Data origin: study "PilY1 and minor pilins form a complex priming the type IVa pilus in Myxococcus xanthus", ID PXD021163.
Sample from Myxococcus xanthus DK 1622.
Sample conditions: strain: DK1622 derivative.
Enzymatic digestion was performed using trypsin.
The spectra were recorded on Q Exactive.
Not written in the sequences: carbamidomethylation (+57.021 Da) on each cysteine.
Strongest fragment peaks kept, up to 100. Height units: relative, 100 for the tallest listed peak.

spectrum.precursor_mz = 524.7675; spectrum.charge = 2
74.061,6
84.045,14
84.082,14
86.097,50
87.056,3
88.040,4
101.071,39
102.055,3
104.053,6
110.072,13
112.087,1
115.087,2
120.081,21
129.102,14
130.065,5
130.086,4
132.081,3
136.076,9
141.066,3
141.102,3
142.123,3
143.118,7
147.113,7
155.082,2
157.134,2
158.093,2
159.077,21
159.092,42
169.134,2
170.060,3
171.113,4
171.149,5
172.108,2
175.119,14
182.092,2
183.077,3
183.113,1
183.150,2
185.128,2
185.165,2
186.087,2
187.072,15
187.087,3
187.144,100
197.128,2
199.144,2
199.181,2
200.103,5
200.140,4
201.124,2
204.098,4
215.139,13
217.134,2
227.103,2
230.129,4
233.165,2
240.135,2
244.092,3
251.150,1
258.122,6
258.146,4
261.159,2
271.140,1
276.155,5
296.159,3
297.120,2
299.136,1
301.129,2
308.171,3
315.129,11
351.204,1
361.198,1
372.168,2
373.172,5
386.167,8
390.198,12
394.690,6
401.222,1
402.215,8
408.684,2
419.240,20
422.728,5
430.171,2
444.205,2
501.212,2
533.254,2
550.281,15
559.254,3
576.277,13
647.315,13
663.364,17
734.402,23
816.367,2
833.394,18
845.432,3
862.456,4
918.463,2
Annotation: 84.045 -> imm. Q-NH3, 86.097 -> imm. L/I, 88.040 -> a1, 101.071 -> imm. Q, 104.053 -> imm. M, 112.087 -> imm. R-NH3, 120.081 -> imm. F, 158.093 -> y1-NH3, 159.077 -> a2, 175.119 -> y1, 187.072 -> b2, 271.140 -> AQA internal, 297.120 -> b3-H2O, 315.129 -> b3, 386.167 -> b4, 402.215 -> y3-NH3, 419.240 -> y3, 533.254 -> y4-NH3, 550.281 -> y4, 663.364 -> y5, 734.402 -> y6, 845.432 -> y7-NH3, 862.456 -> y7
Match: DAQALMPFR (probable)
Chemical formula: C46H73N13O13S
Monoisotopic mass: 1047.5172 Da
Error: +3.1 ppm
Matched intensity: 40%
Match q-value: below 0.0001
Species: Myxococcus xanthus
Observed mass: 1047.520 Da